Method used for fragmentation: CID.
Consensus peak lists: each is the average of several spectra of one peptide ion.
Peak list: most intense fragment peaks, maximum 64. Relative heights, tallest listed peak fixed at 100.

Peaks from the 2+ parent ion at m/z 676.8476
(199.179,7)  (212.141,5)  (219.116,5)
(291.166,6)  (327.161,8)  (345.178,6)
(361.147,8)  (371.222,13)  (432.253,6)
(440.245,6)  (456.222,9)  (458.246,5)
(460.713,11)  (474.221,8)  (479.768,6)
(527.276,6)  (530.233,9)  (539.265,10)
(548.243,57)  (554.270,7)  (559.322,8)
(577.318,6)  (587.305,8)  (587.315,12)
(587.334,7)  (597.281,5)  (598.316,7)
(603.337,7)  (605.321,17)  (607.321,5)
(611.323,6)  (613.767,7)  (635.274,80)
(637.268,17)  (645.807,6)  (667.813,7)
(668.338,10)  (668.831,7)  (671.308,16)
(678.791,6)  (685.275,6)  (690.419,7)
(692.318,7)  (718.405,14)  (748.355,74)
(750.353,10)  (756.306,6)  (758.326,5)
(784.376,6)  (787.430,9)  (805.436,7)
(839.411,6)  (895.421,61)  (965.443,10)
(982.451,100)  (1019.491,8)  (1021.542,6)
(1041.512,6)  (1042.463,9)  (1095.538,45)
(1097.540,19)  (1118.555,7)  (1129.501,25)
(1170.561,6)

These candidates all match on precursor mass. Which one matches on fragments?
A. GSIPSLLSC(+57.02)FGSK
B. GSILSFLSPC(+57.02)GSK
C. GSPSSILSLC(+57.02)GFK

GSILSFLSPC(+57.02)GSK, choice B. Matching the b and y ions to the spectrum gives 4 for A, 11 for B and 0 for C.

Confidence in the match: confident
Identified fragments:
291.166,y3
548.243,y5
635.274,y6
748.355,y7
895.421,y8
982.451,y9
1095.538,y10
371.222,b4
605.321,b6
718.405,b7
805.436,b8
530.233,y5-H2O
539.265,y10-H2O^2+
440.245,b5-H2O
587.315,b6-H2O
787.430,b8-H2O
577.318,a6
690.419,a7